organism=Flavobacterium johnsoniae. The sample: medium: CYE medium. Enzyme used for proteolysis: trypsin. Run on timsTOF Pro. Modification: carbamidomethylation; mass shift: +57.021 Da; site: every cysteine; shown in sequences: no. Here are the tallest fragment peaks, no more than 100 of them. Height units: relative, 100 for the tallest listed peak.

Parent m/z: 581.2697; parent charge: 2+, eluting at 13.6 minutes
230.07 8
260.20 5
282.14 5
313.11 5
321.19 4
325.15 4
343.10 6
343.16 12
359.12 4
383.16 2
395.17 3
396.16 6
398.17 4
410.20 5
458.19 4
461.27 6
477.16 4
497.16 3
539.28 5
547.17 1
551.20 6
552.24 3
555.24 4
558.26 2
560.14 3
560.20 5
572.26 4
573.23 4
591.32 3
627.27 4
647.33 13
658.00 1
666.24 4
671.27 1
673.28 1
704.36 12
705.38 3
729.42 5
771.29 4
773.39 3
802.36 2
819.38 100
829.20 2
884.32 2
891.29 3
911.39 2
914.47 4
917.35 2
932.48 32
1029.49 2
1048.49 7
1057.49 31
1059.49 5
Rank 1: NDLN(deam)GGESNIK, firm, 99%
Molecular formula: C46H76N14O21 | Calculated mass: 1160.5309 Da | Backbone bonds with an ion: 6 of 10 | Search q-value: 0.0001 | Measured neutral mass: 1160.525 Da | Stretches of unproven order: N1-D2, G6-E7, S8-N9, I10-K11
Ion assignments:
b2: 230.07
y2: 260.20
b3-H2O: 325.15
b3: 343.16
int N(deam)GGE: 359.12
y8 2+: 410.20
b4: 458.19
y4: 461.27
precursor-H2O 2+: 572.26
y6: 647.33
y7: 704.36
b8-NH3: 771.29
y8-NH3: 802.36
y8: 819.38
b9-H2O: 884.32
y9-H2O: 914.47
y9: 932.48
y10-H2O: 1029.49